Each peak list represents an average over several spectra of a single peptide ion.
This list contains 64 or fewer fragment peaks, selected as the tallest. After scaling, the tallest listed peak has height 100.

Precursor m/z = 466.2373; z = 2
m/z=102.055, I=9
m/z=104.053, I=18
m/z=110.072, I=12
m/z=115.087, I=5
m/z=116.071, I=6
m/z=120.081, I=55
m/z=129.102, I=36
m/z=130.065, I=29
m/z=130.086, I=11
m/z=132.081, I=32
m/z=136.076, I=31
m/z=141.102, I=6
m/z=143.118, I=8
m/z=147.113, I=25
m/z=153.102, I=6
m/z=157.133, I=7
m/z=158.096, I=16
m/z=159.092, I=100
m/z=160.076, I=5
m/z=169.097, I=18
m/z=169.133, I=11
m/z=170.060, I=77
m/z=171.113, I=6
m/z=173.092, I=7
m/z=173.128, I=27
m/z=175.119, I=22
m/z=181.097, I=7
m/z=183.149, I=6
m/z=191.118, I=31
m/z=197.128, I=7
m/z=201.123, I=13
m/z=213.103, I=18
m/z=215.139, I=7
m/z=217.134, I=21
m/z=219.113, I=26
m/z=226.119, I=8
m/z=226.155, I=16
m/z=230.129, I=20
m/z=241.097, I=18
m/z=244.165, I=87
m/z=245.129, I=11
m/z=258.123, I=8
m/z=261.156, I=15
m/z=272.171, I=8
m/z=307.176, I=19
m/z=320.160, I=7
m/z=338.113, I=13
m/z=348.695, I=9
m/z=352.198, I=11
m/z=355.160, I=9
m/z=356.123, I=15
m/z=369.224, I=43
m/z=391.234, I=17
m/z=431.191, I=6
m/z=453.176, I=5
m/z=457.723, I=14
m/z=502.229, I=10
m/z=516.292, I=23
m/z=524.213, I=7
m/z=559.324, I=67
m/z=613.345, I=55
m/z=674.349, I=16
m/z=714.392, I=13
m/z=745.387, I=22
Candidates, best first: {"WADPAFPK": "almost certain, 99%"}
Mods: none
Formula: C46H62N10O11
Calculated mass: 930.4600 Da
Share of listed intensity explained: 39%
Backbone bonds with an ion: 6 of 7
Peak identities: immonium F = 120.081; y1-18 = 129.102; y1-17 = 130.086; y1 = 147.113; immonium W = 159.092; y2-18 = 226.155; a2 = 230.129; y2 = 244.165; b2 = 258.123; int(ADPA) = 355.160; y3 = 391.234; int(DPAF) = 431.191; precursor-17^2 = 457.723; y5 = 559.324; y6 = 674.349; y7 = 745.387

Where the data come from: Organism: Escherichia coli. How were the ions fragmented? By HCD.